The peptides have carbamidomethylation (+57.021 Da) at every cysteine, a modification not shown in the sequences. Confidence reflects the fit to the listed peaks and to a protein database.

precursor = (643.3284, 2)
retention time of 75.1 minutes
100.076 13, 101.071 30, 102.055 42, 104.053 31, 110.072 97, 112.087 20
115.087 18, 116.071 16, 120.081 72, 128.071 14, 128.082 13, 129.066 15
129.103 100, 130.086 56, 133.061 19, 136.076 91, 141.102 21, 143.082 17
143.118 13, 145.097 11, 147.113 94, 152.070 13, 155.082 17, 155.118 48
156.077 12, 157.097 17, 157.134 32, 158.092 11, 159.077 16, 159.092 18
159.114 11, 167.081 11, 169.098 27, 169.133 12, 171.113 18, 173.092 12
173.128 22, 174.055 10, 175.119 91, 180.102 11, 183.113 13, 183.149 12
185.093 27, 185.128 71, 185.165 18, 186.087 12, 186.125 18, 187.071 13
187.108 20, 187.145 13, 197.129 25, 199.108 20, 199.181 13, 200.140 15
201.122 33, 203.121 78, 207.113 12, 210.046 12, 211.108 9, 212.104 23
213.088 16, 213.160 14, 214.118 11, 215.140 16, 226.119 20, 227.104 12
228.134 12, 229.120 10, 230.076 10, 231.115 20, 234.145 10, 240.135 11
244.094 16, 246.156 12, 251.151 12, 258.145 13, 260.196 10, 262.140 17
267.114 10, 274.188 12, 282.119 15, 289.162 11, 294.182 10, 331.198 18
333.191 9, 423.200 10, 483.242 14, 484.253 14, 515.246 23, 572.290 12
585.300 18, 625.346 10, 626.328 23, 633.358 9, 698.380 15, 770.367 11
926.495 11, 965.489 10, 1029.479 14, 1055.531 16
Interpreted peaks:
y1 147.113
y4 484.253
y5 585.300
y6 698.380
y8 926.495
y9 1055.531
b2 231.115
y1-H2O 129.103
y1-NH3 130.086
y2-H2O 258.145
a2 203.121
imm(E) 102.055
imm(M) 104.053
imm(H) 110.072
Candidate: VMEDLLTHAEK
Assignment confidence: high, 99%
Modifications: none | Monoisotopic mass: 1284.6384 Da | Cleavages seen: 6 of 10 | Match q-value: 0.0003 | Organism: Caenorhabditis elegans

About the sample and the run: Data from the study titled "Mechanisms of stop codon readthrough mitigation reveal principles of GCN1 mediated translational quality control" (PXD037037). The study covers Caenorhabditis elegans and Homo sapiens. Peptides were produced with trypsin as the protease. The mass spectrometer used was Q Exactive HF, with HCD as the fragmentation method.